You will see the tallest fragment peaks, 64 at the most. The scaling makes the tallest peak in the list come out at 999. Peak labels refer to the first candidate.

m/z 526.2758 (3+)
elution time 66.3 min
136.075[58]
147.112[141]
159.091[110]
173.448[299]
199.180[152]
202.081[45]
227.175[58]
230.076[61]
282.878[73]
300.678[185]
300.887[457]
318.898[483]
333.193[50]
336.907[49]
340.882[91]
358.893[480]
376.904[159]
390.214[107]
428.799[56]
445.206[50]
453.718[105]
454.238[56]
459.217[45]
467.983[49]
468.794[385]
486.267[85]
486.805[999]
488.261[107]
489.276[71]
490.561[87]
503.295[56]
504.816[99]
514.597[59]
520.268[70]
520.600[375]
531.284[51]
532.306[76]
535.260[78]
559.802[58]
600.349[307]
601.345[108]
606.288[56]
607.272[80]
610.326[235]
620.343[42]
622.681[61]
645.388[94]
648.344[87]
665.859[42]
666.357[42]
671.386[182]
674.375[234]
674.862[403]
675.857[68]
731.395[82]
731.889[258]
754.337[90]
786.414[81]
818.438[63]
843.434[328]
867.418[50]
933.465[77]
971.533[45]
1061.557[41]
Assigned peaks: 147.112 is y1 +K; 333.193 is y2 +W; 390.214 is y3 +G; 503.295 is y4 +L; 600.349 is y5 +P; 300.678 is y5 2+; 671.386 is y6 +A; 786.414 is y7 +D; 843.434 is y8 +G; 971.533 is y9 +K; 486.267 is y9 2+; 559.802 is y10 2+ +F; 610.326 is y11 2+ +T; 674.375 is y12 2+ +K; 731.889 is y13 2+ +D; 488.261 is y13 3+; 230.076 is b2 +ND; 459.217 is b4 +KT; 606.288 is b5 +F; 453.718 is b8 2+ +KGD; 665.859 is y12-NH3 2+; 445.206 is b8-NH3 2+; 202.081 is a2; 520.268 is precursor-H2O 3+; 520.600 is precursor-NH3 3+; 159.091 is immonium W; 666.357 is y12-NH3 2+ iso1
ID: NDKTFKGDAPLGWK (confidence 99%)
Modified residues: none
Chemical formula: C72H109N19O21
Theoretical neutral mass: 1575.8045 Da
Precursor error: +0.7 ppm
Backbone bonds with an ion: 13 of 13
Order not fixed by the main ion series: none

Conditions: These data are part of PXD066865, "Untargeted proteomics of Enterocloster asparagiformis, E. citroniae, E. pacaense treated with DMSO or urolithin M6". Sample conditions: material: cell lysate; treatment: vehicle (DMSO); time: 4 h. Protein cleavage by trypsin. Acquisition was done on Orbitrap Fusion.